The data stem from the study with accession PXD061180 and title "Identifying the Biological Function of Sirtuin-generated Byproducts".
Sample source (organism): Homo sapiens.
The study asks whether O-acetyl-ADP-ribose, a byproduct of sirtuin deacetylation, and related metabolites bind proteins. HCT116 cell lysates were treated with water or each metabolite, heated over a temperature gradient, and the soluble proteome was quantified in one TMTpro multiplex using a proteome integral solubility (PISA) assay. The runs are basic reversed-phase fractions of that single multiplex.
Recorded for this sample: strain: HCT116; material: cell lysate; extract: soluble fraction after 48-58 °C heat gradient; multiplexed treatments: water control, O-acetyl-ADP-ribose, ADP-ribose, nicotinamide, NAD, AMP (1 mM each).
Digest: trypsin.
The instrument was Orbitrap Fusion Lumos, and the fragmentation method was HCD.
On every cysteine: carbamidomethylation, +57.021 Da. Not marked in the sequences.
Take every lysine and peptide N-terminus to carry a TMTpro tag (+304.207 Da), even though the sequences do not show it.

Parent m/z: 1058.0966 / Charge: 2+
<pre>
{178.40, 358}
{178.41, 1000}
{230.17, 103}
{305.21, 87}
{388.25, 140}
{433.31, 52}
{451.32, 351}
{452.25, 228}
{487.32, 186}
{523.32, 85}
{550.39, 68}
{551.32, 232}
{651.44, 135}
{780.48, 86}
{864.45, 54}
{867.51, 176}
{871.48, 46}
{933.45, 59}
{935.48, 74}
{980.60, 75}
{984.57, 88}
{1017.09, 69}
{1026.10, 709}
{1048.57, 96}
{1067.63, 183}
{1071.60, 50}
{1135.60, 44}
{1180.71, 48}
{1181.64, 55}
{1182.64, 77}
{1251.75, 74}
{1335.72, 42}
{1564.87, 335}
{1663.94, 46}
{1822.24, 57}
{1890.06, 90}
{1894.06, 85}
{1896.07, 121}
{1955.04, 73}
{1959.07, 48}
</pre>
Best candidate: M[+15.9949]VPSEAISLSETVK
Match confidence: 99%
Modified residues: oxidation on M1
Theoretical neutral mass: 2114.1790 Da
Precursor mass error: -0.2 ppm
Matched intensity: 61%
Cleavages seen: 11 of 13
Measured neutral mass: 2114.179 Da
Cleavage: one end was not made by the enzyme
Order not shown by the fragments: P3-E5
What each peak is: whole tag (305.21); y1-H2O (433.31); y1 (451.32); b1 (452.25); b2-CH4SO (487.32); a2 (523.32); y2 (550.39); b2 (551.32); y3 (651.44); y4 (780.48); b5 (864.45); y5 (867.51); b6-CH4SO (871.48); b6 (935.48); y6 (980.60); b7-CH4SO (984.57); precursor-CH4SO²⁺ (1026.10); b7 (1048.57); y7 (1067.63); b8-CH4SO (1071.60); b8 (1135.60); y8 (1180.71); y9 (1251.75); b10 (1335.72); y12 (1564.87); y13 (1663.94)